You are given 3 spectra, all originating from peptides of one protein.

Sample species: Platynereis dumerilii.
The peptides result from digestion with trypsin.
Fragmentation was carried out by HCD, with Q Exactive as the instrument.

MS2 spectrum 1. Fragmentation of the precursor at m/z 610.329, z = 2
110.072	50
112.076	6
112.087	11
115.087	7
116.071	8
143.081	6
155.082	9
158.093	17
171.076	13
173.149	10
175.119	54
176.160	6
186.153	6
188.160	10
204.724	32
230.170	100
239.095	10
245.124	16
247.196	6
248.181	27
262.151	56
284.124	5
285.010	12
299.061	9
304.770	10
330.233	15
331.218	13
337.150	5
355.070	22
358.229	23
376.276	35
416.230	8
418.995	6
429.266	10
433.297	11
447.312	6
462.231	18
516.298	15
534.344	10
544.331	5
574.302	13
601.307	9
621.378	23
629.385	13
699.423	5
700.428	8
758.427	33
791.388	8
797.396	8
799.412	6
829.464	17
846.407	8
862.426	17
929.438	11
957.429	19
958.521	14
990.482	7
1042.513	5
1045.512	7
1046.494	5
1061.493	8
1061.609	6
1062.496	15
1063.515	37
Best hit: (+229.16)-QASLEAESR (secure)
What each peak is: Imm-R-NH3 (112.087), y1-NH3 (158.093), y1 (175.119), whole tag (230.170), y2-NH3 (245.124), y2 (262.151), a1 (330.233), b1 (358.229), b2 (429.266), y4 (462.231), b3 (516.298), b4 (629.385), b5 (758.427), y7 (791.388), b6 (829.464), y8 (862.426)

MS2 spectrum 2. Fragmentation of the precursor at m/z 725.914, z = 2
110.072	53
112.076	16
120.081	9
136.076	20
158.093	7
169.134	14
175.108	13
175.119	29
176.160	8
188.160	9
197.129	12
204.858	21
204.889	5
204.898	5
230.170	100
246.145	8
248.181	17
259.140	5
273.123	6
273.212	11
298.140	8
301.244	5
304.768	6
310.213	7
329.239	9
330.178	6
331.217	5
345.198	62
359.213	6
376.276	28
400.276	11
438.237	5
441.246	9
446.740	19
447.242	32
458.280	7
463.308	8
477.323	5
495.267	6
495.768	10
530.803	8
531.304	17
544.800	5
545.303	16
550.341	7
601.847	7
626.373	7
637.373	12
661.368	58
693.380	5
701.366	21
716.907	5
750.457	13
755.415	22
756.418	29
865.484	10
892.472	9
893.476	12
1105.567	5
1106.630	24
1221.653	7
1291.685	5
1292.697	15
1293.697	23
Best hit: (+229.16)-N(+0.98)IQDISSSK(+229.16) (secure)
What each peak is: whole tag (230.170), b1 (345.198), y1 (376.276), b2 (458.280), y2 (463.308), y8-NH3^2+ (545.303), y3 (550.341), y4 (637.373), b4 (701.366), p-H2O^2+ (716.907), y5 (750.457), y6 (865.484), y8 (1106.630)

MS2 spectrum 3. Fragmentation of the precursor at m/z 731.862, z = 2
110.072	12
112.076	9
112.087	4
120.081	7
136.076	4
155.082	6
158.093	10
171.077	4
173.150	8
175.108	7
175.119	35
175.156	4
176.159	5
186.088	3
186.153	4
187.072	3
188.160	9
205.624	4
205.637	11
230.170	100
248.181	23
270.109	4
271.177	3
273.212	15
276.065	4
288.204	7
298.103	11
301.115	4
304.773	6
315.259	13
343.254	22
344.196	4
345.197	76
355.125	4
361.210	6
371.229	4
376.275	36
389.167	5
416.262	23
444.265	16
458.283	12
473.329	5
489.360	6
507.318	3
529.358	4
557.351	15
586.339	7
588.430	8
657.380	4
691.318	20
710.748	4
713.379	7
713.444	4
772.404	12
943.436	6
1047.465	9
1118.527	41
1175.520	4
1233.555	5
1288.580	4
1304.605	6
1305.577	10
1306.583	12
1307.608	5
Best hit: (+229.16)-N(+0.98)LQADC(+57.02)DQLR (secure)
What each peak is: Imm-R-NH3 (112.087), y1-NH3 (158.093), y1 (175.119), whole tag (230.170), y2-NH3 (271.177), y2 (288.204), b1 (345.197), y3 (416.262), b2 (458.283), b3 (586.339), b4 (657.380), y5 (691.318), b5 (772.404), b7 (1047.465), y9 (1118.527), b8 (1175.520)

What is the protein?
Myosin (A0A023PPQ5).